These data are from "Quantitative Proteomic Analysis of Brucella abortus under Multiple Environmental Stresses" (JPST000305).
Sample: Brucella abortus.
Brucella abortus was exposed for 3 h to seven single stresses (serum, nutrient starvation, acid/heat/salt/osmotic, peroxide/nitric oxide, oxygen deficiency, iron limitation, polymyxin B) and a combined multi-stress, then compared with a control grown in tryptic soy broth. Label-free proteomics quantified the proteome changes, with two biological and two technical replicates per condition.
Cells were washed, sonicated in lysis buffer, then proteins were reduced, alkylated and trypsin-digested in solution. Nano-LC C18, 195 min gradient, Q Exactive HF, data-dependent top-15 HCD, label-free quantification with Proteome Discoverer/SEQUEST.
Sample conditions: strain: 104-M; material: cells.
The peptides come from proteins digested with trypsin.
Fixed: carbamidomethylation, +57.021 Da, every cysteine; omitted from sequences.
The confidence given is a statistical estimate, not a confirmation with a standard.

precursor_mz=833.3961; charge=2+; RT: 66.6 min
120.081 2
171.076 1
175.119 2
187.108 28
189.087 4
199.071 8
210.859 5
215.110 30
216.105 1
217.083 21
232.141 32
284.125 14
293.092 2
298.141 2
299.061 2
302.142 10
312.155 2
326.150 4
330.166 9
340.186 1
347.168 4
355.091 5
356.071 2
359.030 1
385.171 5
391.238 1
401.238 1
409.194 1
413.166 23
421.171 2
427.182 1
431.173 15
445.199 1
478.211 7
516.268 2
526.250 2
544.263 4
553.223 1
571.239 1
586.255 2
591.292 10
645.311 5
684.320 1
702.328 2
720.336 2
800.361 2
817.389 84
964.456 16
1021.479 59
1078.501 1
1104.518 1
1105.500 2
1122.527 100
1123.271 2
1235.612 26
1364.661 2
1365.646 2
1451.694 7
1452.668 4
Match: DVSEITGFPEIMDGR 99%
Mods: none; Chemical formula: C71H112N18O26S; Theoretical neutral mass: 1664.7716 Da; Share of listed intensity explained: 83%; Bond coverage: 13 of 14; Organism: Brucella abortus; Observed mass: 1664.778 Da
Ions assigned: 120.081 (immonium F), 175.119 (y1), 187.108 (a2), 189.087 (internal SE-CO), 199.071 (internal SE-H2O), 217.083 (internal SE), 232.141 (y2), 284.125 (b3-H2O), 312.155 (internal SEI-H2O), 330.166 (internal SEI), 340.186 (internal PEI), 347.168 (y3), 409.194 (y7++), 413.166 (b4-H2O), 478.211 (y4), 516.268 (a5), 526.250 (b5-H2O), 544.263 (b5), 586.255 (internal PEIMD), 591.292 (y5), 645.311 (b6), 684.320 (b7-H2O), 702.328 (b7), 720.336 (y6), 800.361 (y7-NH3), 817.389 (y7), 964.456 (y8), 1021.479 (y9), 1104.518 (y10-H2O), 1105.500 (y10-NH3), 1122.527 (y10), 1235.612 (y11), 1364.661 (y12), 1451.694 (y13)